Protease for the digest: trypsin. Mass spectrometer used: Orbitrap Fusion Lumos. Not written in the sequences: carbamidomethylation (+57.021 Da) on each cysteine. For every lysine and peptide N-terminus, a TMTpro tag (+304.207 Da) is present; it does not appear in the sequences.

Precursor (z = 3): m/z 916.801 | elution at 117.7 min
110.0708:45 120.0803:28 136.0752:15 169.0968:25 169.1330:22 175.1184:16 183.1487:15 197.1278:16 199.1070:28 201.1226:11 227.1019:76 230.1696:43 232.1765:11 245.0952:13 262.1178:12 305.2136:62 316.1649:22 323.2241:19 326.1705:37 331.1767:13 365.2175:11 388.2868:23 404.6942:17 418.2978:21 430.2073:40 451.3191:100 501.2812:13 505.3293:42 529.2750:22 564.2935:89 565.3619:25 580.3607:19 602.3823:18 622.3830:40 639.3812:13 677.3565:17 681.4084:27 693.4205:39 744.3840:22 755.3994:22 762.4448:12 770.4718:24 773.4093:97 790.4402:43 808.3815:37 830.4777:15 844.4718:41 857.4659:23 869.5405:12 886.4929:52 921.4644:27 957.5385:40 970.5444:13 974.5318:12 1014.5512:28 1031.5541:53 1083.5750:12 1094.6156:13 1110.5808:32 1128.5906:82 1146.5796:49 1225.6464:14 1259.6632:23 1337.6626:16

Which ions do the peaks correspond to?
451.3191 → y1
580.3607 → y2
681.4084 → y3
844.4718 → y4
1094.6156 → y6
564.2935 → b3
808.3815 → b5
921.4644 → b6
1337.6626 → y8-NH3
744.3840 → b5-CH4SO
857.4659 → b6-CH4SO
970.5444 → b7-CH4SO
110.0708 → H immonium
136.0752 → Y immonium
305.2136 → cleaved tag

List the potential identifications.
SGDPM[Oxidation]ILSCLMEHLYTEK
Confidence: high, 99%
Other contenders: none in contention

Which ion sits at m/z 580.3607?
It is y2 at m/z 580.3607: the last 2 residues (EK), charge 1+.